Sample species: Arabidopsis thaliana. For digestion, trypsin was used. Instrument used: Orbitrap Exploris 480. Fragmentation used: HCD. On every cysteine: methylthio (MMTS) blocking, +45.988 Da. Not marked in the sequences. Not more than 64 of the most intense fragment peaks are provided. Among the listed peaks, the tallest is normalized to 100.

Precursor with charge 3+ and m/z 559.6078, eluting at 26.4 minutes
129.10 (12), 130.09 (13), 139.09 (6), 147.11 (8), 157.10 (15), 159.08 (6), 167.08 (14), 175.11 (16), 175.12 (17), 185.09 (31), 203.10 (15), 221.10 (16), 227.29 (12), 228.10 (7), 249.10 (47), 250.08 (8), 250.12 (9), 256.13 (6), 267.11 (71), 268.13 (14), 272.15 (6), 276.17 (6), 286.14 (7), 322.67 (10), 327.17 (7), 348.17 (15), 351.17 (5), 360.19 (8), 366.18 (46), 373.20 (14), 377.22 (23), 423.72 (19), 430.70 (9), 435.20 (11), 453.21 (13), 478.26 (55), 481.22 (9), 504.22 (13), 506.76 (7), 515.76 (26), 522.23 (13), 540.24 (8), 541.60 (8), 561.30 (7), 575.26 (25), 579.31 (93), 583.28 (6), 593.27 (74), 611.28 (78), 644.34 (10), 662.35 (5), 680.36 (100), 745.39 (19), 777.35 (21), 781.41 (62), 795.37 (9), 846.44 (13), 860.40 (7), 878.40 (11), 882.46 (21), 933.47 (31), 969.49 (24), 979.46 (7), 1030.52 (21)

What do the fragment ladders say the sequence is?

At charge 3+, a precursor m/z of 559.6078 gives a neutral mass of 1675.802 Da.

Start at 19.018 (water plus a proton) and follow the y series from the C-terminus:
y1 175.12: +156.10 = R
y2 276.17: +101.05 = T
y3 377.22: +101.05 = T
y4 478.26: +101.04 = T
y5 579.31: +101.05 = T
y6 680.36: +101.05 = T
y7 781.41: +101.05 = T
y8 882.46: +101.05 = T
y9 969.49: +87.03 = S
Subtracting the last y ion from MH+: 707.32 = an unread stretch

b ions: N-terminus first, starting mass one proton (1.007):
b2 267.11: +266.10 = tentatively E + H, order unknown
b3 366.18: +99.07 = V
b4 453.21: +87.03 = S
b5 540.24: +87.03 = S
b6 611.28: +71.04 = A
b8 795.37: +184.09 = tentatively P + S, order unknown

From b 611.28, y 969.49 and the neutral mass: 97.05 = P

Combined: [gap 266.10]VSSAPSTTTTTTTR. These steps give only the mass of each gap.

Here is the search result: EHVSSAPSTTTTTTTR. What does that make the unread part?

266.10 Da is EH, whose residues add up to 266.102.
Peptide mass: 1675.801 Da (calculated).

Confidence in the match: 99%
Peak labels:
y1	175.12
y2	276.17
y3	377.22
y4	478.26
y5	579.31
y6	680.36
y7	781.41
y8	882.46
y9	969.49
b2	267.11
b3	366.18
b4	453.21
b5	540.24
b6	611.28
b8	795.37
y3-NH3	360.19
y5-H2O	561.30
y6-H2O	662.35
b2-H2O	249.10
b3-H2O	348.17
b4-H2O	435.20
b5-H2O	522.23
b6-H2O	593.27
b8-H2O	777.35
b9-H2O	878.40
a6	583.28
internal PS-CO	157.10
internal SA	159.08
internal PS-H2O	167.08
internal TT-CO	175.11
internal PS	185.09
internal TT	203.10
internal SAP	256.13
internal PST-H2O	268.13
internal PST	286.14